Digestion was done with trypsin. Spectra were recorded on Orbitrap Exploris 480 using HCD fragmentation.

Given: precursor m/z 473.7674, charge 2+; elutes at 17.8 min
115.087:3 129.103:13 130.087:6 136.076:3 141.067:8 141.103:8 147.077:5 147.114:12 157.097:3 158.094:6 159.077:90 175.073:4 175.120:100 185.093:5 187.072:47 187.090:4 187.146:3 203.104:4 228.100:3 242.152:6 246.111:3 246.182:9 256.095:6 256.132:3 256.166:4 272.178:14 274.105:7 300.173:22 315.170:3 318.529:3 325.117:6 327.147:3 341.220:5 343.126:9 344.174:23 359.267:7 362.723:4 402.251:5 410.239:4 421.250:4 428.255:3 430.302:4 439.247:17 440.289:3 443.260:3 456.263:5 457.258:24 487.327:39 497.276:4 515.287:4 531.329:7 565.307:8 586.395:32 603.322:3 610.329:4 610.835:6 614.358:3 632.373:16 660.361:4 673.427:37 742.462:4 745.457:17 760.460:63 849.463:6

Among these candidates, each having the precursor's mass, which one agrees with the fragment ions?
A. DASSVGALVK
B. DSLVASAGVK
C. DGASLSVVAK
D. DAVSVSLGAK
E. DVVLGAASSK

Answer: A
Count of matched b and y ions: 10 for A, 2 for B, 1 for C, 3 for D and 1 for E.

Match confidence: 99%
Fragment ions:
129.103: y1-H2O+
130.087: y1-NH3+
147.077: internal SS-CO
147.114: y1+
157.097: internal VG
159.077: a2+
175.073: internal SS
187.072: b2+
242.152: internal GAL
246.111: a3+
246.182: y2+
256.095: b3-H2O+
274.105: b3+
315.170: internal SVGA
341.220: internal VGAL
343.126: b4-H2O+
359.267: y3+
430.302: y4+
487.327: y5+
586.395: y6+
673.427: y7+
760.460: y8+